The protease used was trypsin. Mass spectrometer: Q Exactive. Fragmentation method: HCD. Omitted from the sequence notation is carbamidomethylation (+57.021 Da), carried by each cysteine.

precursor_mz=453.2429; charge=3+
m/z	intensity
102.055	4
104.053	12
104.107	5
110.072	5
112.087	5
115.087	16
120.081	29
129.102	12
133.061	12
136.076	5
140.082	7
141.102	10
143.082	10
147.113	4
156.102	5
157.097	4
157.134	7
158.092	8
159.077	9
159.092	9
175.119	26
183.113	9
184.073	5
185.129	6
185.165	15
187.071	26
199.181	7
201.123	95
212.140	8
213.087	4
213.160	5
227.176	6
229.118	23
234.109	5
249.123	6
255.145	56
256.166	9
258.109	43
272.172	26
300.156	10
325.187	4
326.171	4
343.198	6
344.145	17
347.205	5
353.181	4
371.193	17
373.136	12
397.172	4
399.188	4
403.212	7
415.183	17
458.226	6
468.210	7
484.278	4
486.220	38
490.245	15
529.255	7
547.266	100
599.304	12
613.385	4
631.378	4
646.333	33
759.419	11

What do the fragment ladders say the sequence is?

For precursor m/z 453.2429 and charge 3+: neutral mass 1356.707 Da.

y-ion series, C-terminus onward, starting at 19.018 (water plus a proton):
y1 175.119: +156.101 = R
y2 272.172: +97.053 = P
y3 403.212: +131.040 = M
y4 490.245: +87.033 = S
y5 547.266: +57.021 = G
y6 646.333: +99.067 = V
y7 759.419: +113.086 = L/I
From the end of the y ladder to the whole peptide (MH+): 598.30 = a gap (residues unknown)

b series, read from the N-terminus, beginning at a proton (1.007):
b2 229.118: +228.111 = perhaps D + L/I, or E + V, or M + P (order unknown)
b3 344.145: +115.027 = D
b4 415.183: +71.038 = A
b5 486.220: +71.037 = A
b6 599.304: +113.084 = L/I

Reading, N- to C-terminus: {228.111}DAALLVGSMPR (unresolved stretches are given as masses). Leu and Ile weigh the same, so both are written L.

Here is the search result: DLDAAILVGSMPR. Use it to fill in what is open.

- DL: calculated 228.111, observed 228.111
Its calculated mass is 1356.707 Da, and the precursor gives 1356.707.

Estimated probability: 99%
Peaks accounted for:
547.266  y5
201.123  a2
255.145  y2-NH3
258.109  internal DAA
486.220  b5
646.333  y6
175.119  y1
272.172  y2
187.071  internal DA
229.118  b2
371.193  internal LDAA
415.183  b4
344.145  b3
115.087  internal AA-CO
490.245  y4
185.165  internal LV-CO
104.053  imm. M
129.102  internal VG-CO
599.304  b6
759.419  y7
300.156  internal LDA
143.082  internal AA
256.166  internal AAI
159.077  internal DA-CO
158.092  y1-NH3
529.255  y5-H2O
157.134  internal AI-CO
199.181  internal IL-CO
403.212  y3
468.210  b5-H2O
458.226  a5
185.129  internal AI
227.176  internal IL
112.087  imm. R-NH3
213.160  internal LV
397.172  b4-H2O
157.097  internal VG